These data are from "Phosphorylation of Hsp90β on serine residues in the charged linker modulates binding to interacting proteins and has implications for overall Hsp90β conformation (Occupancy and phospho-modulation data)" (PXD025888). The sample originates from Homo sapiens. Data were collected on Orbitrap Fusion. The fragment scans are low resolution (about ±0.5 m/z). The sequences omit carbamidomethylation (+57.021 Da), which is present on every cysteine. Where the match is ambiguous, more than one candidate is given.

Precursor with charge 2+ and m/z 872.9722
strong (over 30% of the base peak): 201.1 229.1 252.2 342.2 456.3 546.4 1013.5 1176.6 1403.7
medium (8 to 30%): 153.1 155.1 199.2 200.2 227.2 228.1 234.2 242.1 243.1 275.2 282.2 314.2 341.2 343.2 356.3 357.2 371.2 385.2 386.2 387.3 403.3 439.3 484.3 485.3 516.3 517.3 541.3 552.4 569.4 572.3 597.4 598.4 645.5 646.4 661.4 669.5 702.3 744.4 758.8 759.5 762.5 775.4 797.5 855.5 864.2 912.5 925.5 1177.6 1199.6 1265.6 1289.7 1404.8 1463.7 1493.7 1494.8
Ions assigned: 155.1: y1 | 201.1: a2 | 229.1: b2 | 234.2: y2-H2O | 252.2: y2 | 314.2: a3 | 342.2: b3 | 439.3: b4-NH3 | 456.3: b4 | 541.3: a5 | 546.4: y5 | 552.4: b5-NH3 | 569.4: b5 | 645.5: y11(2+) | 661.4: y6 | 702.3: y12(2+) | 797.5: y7 | 864.2: precursor-H2O(2+) | 912.5: y8 | 1013.5: y9 | 1176.6: y10 | 1177.6: y10 iso1 | 1199.6: b10 | 1289.7: y11 | 1403.7: y12 | 1404.8: y12 iso1 | 1493.7: b13 | 1494.8: b13 iso1
Putative IDs:
* PMINLYTDK[Label:13C(6)15N(2)]DTGK[Label:13C(6)15N(2)]PK[Label:13C(6)15N(2)] (confident)
PTMs: a heavy SILAC label on K9, a heavy SILAC label on K13 and a heavy SILAC label on K15
Formula: C58[13C]18H125N13[15N]6O24S
Matched intensity: 57%